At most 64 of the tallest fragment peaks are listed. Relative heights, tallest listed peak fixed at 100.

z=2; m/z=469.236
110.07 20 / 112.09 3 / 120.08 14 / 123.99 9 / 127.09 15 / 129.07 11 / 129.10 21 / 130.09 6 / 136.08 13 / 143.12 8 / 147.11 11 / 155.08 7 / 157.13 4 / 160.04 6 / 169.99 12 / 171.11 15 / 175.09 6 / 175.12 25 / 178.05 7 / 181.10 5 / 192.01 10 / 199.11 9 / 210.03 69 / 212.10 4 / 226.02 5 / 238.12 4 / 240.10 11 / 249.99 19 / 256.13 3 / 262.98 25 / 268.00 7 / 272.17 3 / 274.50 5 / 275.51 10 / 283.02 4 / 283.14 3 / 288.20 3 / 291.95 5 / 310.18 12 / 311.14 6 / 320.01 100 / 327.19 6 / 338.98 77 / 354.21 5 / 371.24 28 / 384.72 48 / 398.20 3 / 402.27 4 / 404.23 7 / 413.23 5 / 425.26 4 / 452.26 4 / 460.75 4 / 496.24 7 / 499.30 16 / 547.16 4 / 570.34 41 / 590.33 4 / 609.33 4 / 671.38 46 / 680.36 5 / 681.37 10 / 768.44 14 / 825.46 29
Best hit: EQAIADYK
Match confidence: probable
Other possibilities: none
Mods: none | Formula: C41H64N10O15 | Calculated mass: 936.4553 Da | Backbone bonds with an ion: 5 of 7 | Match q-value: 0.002 | Residues whose order the peaks leave open: E1-Q2, A5-D6
Peak annotations:
129.10	y(1)-H2O
130.09	y(1)-NH3
136.08	immonium Y
147.11	y(1)
240.10	b(2)-H2O
310.18	y(2)
311.14	b(3)-H2O
496.24	y(4)
609.33	y(5)
680.36	y(6)
Probable second peptide in the scan: LGPTAQPVR (2+), giving b(2) 171.11, y(1) 175.12, y(3) 371.24, y(4) 499.30, y(5) 570.34, y(6) 671.38, y(7) 768.44, y(8) 825.46

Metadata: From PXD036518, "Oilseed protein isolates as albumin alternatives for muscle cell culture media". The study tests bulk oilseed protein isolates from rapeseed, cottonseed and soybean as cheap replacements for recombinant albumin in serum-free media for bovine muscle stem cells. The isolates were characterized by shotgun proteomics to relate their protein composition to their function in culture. Sample conditions: organism: Brassica napus; material: rapeseed protein isolate; extract: alkaline extraction, acid precipitation, soluble at pH 7.2, ultrafiltration 3 kDa. Digestion was done with trypsin. Data were collected with HCD fragmentation on Orbitrap Exploris 480.